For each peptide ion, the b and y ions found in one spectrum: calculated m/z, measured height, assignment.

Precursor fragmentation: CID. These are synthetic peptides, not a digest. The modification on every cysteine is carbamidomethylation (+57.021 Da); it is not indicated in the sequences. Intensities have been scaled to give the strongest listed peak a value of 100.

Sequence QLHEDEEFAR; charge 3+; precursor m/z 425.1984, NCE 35
175.119 13 y1
190.108 1 b3²⁺
197.116 10 y3²⁺
242.150 2 b2
246.156 36 y2
254.629 1 b4²⁺
261.637 4 y4²⁺
312.143 5 b5²⁺
326.158 2 y5²⁺
376.664 12 b6²⁺
379.209 6 b3
383.672 8 y6²⁺
393.224 100 y3
441.185 12 b7²⁺
448.193 3 y7²⁺
508.251 3 b4
514.720 4 b8²⁺
516.723 9 y8²⁺
522.267 34 y4
550.238 1 b9²⁺
573.265 8 y9²⁺
623.278 3 b5
651.310 13 y5
752.321 5 b6
766.337 4 y6
881.364 3 b7
1028.432 1 b8

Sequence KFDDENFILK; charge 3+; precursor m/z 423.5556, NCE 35
147.113 41 y1
187.144 5 y3²⁺
196.102 1 b3²⁺
253.616 2 b4²⁺
260.197 87 y2
260.678 87 y4²⁺
276.171 8 b2
318.137 43 b5²⁺
373.281 100 y3
375.159 40 b6²⁺
382.221 4 y6²⁺
391.198 15 b3
439.735 12 y7²⁺
448.693 37 b7²⁺
497.248 11 y8²⁺
505.235 32 b8²⁺
506.225 30 b4
520.349 45 y4
561.777 42 b9²⁺
570.782 14 y9²⁺
634.392 34 y5
635.267 43 b5
749.310 25 b6
763.435 1 y6
878.462 1 y7
896.378 8 b7
993.489 3 y8
1009.463 5 b8

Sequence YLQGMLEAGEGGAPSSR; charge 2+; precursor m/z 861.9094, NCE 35
262.151 1 y2
277.155 1 b2
349.183 3 y3
405.213 5 b3
409.194 1 y9²⁺
446.236 98 y4
462.235 2 b4
517.273 19 y5
574.294 16 y6
593.275 10 b5
631.296 48 y13²⁺
631.316 48 y7
659.806 1 y14²⁺
706.359 14 b6
723.836 29 y15²⁺
760.358 21 y8
780.378 6 y16²⁺
817.380 80 y9
835.402 24 b7
888.417 60 y10
906.439 29 b8
963.460 10 b9
1017.460 52 y11
1092.503 30 b10
1130.544 45 y12
1149.525 14 b11
1206.546 14 b12
1261.584 8 y13
1277.583 100 b13
1318.606 27 y14
1374.636 2 b14
1446.664 2 y15
1461.668 3 b15
1548.700 3 b16

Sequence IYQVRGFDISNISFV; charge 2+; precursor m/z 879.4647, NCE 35
265.155 4 y2
277.155 1 b2
352.187 12 y3
405.213 5 b3
465.271 6 y4
490.253 1 b8²⁺
504.282 3 b4
546.795 2 b9²⁺
579.314 4 y5
647.333 24 b11²⁺
660.383 23 b5
666.346 26 y6
677.362 2 y12²⁺
703.875 56 b12²⁺
717.404 3 b6
741.391 10 y13²⁺
747.391 48 b13²⁺
779.430 10 y7
820.925 80 b14²⁺
822.923 4 y14²⁺
864.473 34 b7
894.457 3 y8
979.500 26 b8
1041.525 2 y9
1092.584 100 b9
1098.547 10 y10
1179.616 20 b10
1254.648 8 y11
1293.659 23 b11
1353.716 7 y12
1406.743 73 b12
1481.775 2 y13
1493.775 19 b13
1640.843 1 b14

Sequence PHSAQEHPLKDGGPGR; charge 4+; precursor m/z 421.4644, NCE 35
165.100 3 y3²⁺
175.119 1 y1
193.611 1 y4²⁺
197.098 1 b4²⁺
222.122 1 y5²⁺
229.458 1 y7³⁺
232.140 2 y2
235.119 44 b2
261.127 1 b5²⁺
263.121 1 b7³⁺
267.152 2 y8³⁺
279.635 3 y6²⁺
295.472 1 b8³⁺
299.503 8 y9³⁺
322.151 2 b3
325.648 1 b6²⁺
329.193 9 y3
333.167 1 b9³⁺
343.683 9 y7²⁺
345.189 12 y10³⁺
375.865 1 b10³⁺
386.215 7 y4
388.204 4 y11³⁺
393.188 30 b4
394.178 23 b7²⁺
400.225 100 y8²⁺
430.890 4 y12³⁺
433.214 2 b12³⁺
443.236 20 y5
448.751 84 y9²⁺
452.221 9 b13³⁺
454.569 11 y13³⁺
483.580 88 y14³⁺
484.572 19 b14³⁺
499.246 5 b9²⁺
517.281 15 y10²⁺
521.247 2 b5
529.266 58 y15³⁺
558.263 13 y6
563.294 8 b10²⁺
581.802 9 y11²⁺
620.807 2 b11²⁺
645.831 10 y12²⁺
649.318 1 b12²⁺
650.289 6 b6
677.829 2 b13²⁺
681.350 3 y13²⁺
686.358 6 y7
724.866 3 y14²⁺
726.355 1 b14²⁺
787.348 2 b7
799.442 1 y8
884.401 1 b8
896.495 1 y9
997.485 1 b9
1033.554 1 y10